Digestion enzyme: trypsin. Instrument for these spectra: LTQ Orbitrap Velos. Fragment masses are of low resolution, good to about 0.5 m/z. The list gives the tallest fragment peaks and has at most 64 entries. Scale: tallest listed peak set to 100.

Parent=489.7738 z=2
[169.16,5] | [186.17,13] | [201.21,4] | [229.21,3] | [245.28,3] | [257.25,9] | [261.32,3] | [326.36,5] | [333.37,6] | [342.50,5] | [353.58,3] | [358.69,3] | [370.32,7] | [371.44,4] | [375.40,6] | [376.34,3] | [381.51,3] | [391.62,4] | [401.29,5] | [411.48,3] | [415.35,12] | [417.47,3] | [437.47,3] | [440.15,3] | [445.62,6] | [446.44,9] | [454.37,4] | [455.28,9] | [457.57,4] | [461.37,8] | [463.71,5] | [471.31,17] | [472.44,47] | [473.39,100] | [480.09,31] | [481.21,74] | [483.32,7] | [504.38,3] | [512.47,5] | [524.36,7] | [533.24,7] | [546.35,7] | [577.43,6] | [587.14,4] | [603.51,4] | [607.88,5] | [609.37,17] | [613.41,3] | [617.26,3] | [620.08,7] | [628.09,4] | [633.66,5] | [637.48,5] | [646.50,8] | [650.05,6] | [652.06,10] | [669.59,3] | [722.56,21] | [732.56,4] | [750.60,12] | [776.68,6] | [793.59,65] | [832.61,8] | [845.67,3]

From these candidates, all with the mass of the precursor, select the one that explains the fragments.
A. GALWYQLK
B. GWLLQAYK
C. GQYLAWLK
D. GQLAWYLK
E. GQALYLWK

Choice E (GQALYLWK). Matching b and y ions: 2 for A, 4 for B, 6 for C, 6 for D and 12 for E.

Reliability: 0.99
Peak assignments: 169.16: b2-NH3, 186.17: b2, 229.21: a3, 257.25: b3, 333.37: y2, 370.32: b4, 446.44: y3, 481.21: precursor-H2O++, 609.37: y4, 646.50: b6, 722.56: y5, 793.59: y6, 832.61: b7